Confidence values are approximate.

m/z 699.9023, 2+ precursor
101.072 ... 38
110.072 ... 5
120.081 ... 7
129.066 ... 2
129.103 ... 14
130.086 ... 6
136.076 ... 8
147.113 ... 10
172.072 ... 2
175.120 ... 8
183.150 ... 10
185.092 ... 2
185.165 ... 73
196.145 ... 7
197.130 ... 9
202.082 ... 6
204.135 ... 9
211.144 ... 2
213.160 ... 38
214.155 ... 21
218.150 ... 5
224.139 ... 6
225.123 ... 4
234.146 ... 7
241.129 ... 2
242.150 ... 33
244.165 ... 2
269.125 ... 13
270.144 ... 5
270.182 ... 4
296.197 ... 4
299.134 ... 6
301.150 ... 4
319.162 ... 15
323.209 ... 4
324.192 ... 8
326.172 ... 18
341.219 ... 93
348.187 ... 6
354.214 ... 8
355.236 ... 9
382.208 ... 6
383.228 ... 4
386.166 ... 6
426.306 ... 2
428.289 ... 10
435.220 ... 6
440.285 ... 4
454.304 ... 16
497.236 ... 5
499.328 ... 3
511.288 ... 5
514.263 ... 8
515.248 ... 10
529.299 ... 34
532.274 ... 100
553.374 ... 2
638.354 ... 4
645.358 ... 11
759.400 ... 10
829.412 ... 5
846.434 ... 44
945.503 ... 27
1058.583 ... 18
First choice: VIQLVSNLPSNSK (confidence 0.99)
Modified residues: none; Formula: C61H107N17O20; Precursor error: +1.6 ppm; Bond coverage: 11 of 12; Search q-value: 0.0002; From protein: Linoleate diol synthase (SMACR_09193, A0A8S9A3N1); Organism: Sordaria macrospora; Measured neutral mass: 1397.790 Da
Fragment assignments: 532.274 is y5+, 341.219 is b3+, 185.165 is a2+, 846.434 is y8+, 213.160 is b2+, 101.072 is imm Q, 242.150 is internal IQ, 945.503 is y9+, 214.155 is internal IQ-CO, 1058.583 is y10+, 454.304 is b4+, 129.103 is y1-H2O+, 645.358 is y6+, 183.150 is internal LP-CO, 147.113 is y1+, 759.400 is y7+, 515.248 is y5-NH3+, 355.236 is internal IQL, 324.192 is b3-NH3+, 514.263 is y5-H2O+, 234.146 is y2+, 202.082 is internal SN, 435.220 is y4+, 130.086 is y1-NH3+, 348.187 is y3+, 299.134 is internal PSN, 386.166 is internal PSNS, 829.412 is y8-NH3+, 301.150 is internal VSN, 323.209 is b3-H2O+, 211.144 is internal LP, 426.306 is a4+, 185.092 is internal PS, 553.374 is b5+

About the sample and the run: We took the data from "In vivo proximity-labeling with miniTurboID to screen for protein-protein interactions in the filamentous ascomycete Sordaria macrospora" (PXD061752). Sample origin: Sordaria macrospora. Enzymatic digestion was performed using trypsin. Spectra from Q Exactive HF. Peaks come from MaxQuant's processed lists, in which most multiply charged fragments are given as 1+.